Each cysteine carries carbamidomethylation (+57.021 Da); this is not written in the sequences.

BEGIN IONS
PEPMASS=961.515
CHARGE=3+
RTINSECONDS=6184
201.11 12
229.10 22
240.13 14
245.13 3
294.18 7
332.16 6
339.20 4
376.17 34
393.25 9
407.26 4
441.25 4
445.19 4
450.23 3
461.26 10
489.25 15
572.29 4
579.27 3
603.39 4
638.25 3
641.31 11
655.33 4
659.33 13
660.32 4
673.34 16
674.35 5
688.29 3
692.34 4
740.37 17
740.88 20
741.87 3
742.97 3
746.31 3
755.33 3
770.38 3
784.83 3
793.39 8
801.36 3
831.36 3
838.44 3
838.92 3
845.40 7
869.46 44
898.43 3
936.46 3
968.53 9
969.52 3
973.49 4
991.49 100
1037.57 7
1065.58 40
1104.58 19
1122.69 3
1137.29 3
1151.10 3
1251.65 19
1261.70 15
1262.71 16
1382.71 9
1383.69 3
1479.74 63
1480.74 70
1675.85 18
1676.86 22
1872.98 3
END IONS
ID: [+43.0058]-VPVPFSMPIPVPVPMFLPTTLESTDK
Match probability: 0.90
Chemical formula: C135H212N28O37S2
Protein match: Zinc finger MYM-type protein 3 (ZMYM3, Q14202)
Protein positions: 886-911
Organism: Homo sapiens
Precursor neutral mass: 2881.523 Da
What each peak is:
b2	240.13
internal PVP	294.18
internal PFS	332.16
b3	339.20
internal PMF	376.17
internal PVPV	393.25
internal PIPV	407.26
internal PVPF	441.25
y4	450.23
internal PMFL	489.25
internal PVPMF	572.29
y5	579.27
internal PIPVPV	603.39
internal PFSMPI	673.34
y6	692.34
y13^2+	740.37
y13^2+ iso1	740.88
y7	793.39
y15^2+	838.44
b8	898.43
y9-H2O	973.49
y9	991.49
y10	1104.58
y11	1251.65
y12	1382.71
y13	1479.74
y13 iso1	1480.74
y15	1675.85
y15 iso1	1676.86

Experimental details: The sample was prepared from Homo sapiens. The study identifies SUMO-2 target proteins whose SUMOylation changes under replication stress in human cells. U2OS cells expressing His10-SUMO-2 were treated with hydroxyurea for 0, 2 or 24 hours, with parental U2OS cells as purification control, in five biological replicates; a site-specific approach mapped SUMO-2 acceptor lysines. Sample conditions: strain: U2OS; treatment: hydroxyurea; time: 2 h; extract: His10-SUMO-2 conjugate purification (denaturing). Proteins were digested with trypsin. The experiment used HCD for fragmentation.